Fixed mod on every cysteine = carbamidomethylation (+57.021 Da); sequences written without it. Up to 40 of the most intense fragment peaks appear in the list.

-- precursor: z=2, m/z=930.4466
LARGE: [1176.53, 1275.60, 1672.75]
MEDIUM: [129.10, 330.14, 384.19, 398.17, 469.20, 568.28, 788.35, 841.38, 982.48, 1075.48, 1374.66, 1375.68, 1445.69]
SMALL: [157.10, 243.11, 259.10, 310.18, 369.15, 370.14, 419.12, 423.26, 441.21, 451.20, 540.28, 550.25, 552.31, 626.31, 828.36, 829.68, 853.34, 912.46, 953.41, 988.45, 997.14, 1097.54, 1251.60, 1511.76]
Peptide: GVSGNAVVTSFCEELYK
Conf.: 99%
PTMs: only the fixed ones | Error: +0.8 ppm | Share of listed intensity explained: 68% | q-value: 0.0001 | Protein: Protein farnesyltransferase/geranylgeranyltransferase type-1 subunit alpha (LOC113498340, A0A7E5W1G5) | Order taken from the database: G1-V2, S3-N5, C12-E13, Y16-K17
Explained peaks:
  129.10 a2
  157.10 b2
  243.11 GNA internal
  259.10 SGN internal
  310.18 y2
  330.14 SGNA internal
  398.17 b5-NH3
  419.12 CEE internal
  423.26 y3
  469.20 b6-NH3
  552.31 y4
  568.28 b7-NH3
  841.38 y6
  988.45 y7
  1075.48 y8
  1176.53 y9
  1275.60 y10
  1374.66 y11
  1375.68 y11 M+1
  1445.69 y12

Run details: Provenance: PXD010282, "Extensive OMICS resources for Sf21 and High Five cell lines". The study covers Spodoptera frugiperda and Trichoplusia ni. Recorded for this sample: strain: High Five; material: cells; extract: tryptic peptides, high pH reversed-phase prefractionated; method: MaxQuant Andromeda peak list, HCD FTMS. Protease for the digest: trypsin. Charge deconvolution was applied to those fragments whose charge was readable.